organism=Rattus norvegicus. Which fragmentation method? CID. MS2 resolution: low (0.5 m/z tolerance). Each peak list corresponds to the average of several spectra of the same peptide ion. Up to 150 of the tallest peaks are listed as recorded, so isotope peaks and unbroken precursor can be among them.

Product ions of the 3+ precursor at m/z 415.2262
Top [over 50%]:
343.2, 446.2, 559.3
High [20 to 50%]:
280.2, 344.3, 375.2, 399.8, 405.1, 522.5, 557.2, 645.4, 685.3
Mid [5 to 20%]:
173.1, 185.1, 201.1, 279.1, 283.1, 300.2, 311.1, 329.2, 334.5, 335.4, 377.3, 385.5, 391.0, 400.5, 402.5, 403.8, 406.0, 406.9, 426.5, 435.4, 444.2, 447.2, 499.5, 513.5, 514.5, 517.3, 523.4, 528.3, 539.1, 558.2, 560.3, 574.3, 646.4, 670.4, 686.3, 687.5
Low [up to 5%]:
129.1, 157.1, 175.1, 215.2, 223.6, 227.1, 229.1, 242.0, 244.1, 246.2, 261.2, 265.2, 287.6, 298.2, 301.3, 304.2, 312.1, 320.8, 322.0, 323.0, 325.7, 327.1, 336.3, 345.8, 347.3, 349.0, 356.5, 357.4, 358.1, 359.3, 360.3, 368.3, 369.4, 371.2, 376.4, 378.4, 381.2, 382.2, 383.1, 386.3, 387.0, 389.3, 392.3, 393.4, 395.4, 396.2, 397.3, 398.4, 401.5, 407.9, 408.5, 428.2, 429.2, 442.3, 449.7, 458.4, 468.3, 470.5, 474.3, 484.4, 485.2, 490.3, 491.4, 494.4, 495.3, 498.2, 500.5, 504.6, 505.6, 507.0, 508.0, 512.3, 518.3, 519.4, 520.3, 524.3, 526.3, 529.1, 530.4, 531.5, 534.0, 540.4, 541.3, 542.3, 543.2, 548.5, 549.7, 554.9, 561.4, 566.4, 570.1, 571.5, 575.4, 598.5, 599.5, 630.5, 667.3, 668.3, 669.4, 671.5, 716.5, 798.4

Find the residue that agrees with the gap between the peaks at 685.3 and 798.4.
A residue mass of 113.1, that of leucine or isoleucine (L/I), matches the observed gap of 113.1.

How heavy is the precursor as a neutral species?
1242.657 Da, found by subtracting 1.00728 from the m/z and multiplying the difference by 3.

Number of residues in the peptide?
Its length is 11 residues.

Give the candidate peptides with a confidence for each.
SLQDLQLANNK [near certain, 99%]

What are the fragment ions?
375.2 [y3] | 446.2 [y4] | 559.3 [y5] | 280.2 [y5²⁺] | 522.5 [y9²⁺] | 201.1 [b2] | 329.2 [b3] | 444.2 [b4] | 557.2 [b5] | 685.3 [b6] | 343.2 [b6²⁺] | 798.4 [b7] | 399.8 [b7²⁺] | 435.4 [b8²⁺] | 311.1 [b3-H2O] | 376.4 [y3 13C] | 447.2 [y4 13C] | 558.2 [b5 13C] | 560.3 [y5 13C] | 686.3 [b6 13C]

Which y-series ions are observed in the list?
y3, y4, y5 and y9.

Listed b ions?
b2, b3, b4, b5, b6, b7 and b8.

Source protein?
Lumican (Lum, P51886), residues 138 to 148.

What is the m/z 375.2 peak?
The peak at m/z 375.2 is y3: the last 3 residues (NNK), charge 1+.